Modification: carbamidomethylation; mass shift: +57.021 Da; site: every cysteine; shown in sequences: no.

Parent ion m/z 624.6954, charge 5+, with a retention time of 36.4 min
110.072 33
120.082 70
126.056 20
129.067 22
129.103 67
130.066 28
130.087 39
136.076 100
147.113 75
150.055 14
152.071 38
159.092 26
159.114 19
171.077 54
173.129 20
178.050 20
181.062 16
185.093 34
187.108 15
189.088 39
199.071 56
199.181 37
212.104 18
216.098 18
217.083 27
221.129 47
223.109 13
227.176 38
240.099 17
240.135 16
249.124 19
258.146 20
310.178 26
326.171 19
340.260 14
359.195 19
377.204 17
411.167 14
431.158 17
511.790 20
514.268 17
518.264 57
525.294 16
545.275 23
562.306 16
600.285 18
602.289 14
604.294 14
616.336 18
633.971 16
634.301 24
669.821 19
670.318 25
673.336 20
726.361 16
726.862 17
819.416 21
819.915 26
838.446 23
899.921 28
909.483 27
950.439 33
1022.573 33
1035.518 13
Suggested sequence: KETWQQGNTFTCSVLHEGLHN(deam)HHTEK
Certainty: 70%
Other contenders: something unlisted - 30%
Interpreted peaks: 110.072 immonium H | 120.082 immonium F | 129.103 y1-H2O | 130.066 y2-NH3++ | 130.087 y1-NH3 | 147.113 y1 | 159.092 immonium W | 240.135 b2-H2O | 249.124 y4-NH3++ | 258.146 b2 | 326.171 y5++ | 359.195 b3 | 377.204 y3 | 514.268 y4 | 545.275 b4 | 600.285 y15+++ | 602.289 b10-NH3++ | 633.971 y16+++ | 634.301 y5-NH3 | 670.318 y11++ | 673.336 b5 | 726.862 y12++ | 819.915 y14++ | 899.921 y15++ | 950.439 y16++

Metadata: Species sampled: Homo sapiens. The proteins had been digested by trypsin. Spectra were recorded on Q Exactive using HCD fragmentation.